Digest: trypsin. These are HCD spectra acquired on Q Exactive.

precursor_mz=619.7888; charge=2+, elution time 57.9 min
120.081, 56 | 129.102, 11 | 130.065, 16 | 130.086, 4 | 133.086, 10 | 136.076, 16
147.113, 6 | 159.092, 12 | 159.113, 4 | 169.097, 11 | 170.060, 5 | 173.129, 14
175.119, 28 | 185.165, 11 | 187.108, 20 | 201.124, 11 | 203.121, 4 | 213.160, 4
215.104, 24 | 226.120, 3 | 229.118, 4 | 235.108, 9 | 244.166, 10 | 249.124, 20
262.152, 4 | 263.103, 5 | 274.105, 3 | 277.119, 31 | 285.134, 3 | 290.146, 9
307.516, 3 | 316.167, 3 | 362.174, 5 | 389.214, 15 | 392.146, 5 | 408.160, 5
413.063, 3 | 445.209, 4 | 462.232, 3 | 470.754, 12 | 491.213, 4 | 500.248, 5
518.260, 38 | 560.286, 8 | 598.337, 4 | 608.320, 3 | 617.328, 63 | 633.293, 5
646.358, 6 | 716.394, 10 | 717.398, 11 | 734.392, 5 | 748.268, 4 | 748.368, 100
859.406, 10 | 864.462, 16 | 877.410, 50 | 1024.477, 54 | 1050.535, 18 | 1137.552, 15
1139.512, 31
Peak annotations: {"imm F": 120.081, "y1": 175.119, "a2": 187.108, "internal VE-CO": 201.124, "b2": 215.104, "internal VE": 229.118, "internal DF-CO": 235.108, "internal FE-CO": 249.124, "internal DF": 263.103, "internal FE": 277.119, "y2": 290.146, "b3": 362.174, "y3": 389.214, "internal DFE": 392.146, "internal FEM": 408.160, "b4": 491.213, "y4-H2O": 500.248, "y4": 518.260, "y5": 617.328, "y6": 748.368, "y7-H2O": 859.406, "y7": 877.410, "y8": 1024.477, "y9": 1139.512}
Best hit: VDFEMVEVDR, 0.99
Mods: none
Molecular formula: C53H83N13O19S
Calculated monoisotopic mass: 1237.5649 Da
Precursor mass error: -1.5 ppm
Observed mass: 1237.563 Da
Order taken from the database: none